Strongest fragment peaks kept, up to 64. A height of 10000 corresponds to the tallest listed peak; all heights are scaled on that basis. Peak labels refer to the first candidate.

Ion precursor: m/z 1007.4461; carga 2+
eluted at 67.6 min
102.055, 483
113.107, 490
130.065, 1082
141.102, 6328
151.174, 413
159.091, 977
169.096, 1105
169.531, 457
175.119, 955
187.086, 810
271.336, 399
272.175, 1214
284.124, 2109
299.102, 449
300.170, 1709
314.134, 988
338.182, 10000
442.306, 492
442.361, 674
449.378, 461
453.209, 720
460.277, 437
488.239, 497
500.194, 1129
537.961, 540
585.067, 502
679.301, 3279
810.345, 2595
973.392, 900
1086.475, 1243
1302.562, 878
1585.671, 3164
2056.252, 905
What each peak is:
mz,ion
175.119,y1 +R
338.182,y2 +Y
453.209,y3 +D
679.301,y5 +PE
810.345,y6 +M
973.392,y7 +Y
1086.475,y8 +L
1302.562,y10 +TD
1585.671,y13 +PAD
300.170,b2 +IW
272.175,a2
141.102,internal-PA-CO
169.096,internal-PA
284.124,internal-PAD
500.194,internal-PADTD
102.055,Imm-E
159.091,Imm-W
Proposed peptide: IWEPADTDLYMPEDYR (near certain, 99%)
Mods: none
Elemental formula: C91H128N20O30S
Calculated monoisotopic mass: 2012.8826 Da
Precursor error: -2.5 ppm
Share of listed intensity explained: 80%
Bonds covered: 10 of 15
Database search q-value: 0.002
Source protein: Major surface protein (HMPREF9195_00983, A0AA87NTL4)
Position in protein: 141-156
Order not fixed by the main ion series: I1-W2, P4-D6, T7-D8, P12-E13

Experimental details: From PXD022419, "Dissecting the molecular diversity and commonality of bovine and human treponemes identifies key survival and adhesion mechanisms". Conditions of this sample: material: cell pellet. The peptides result from digestion with trypsin. MS/MS acquired on Q Exactive.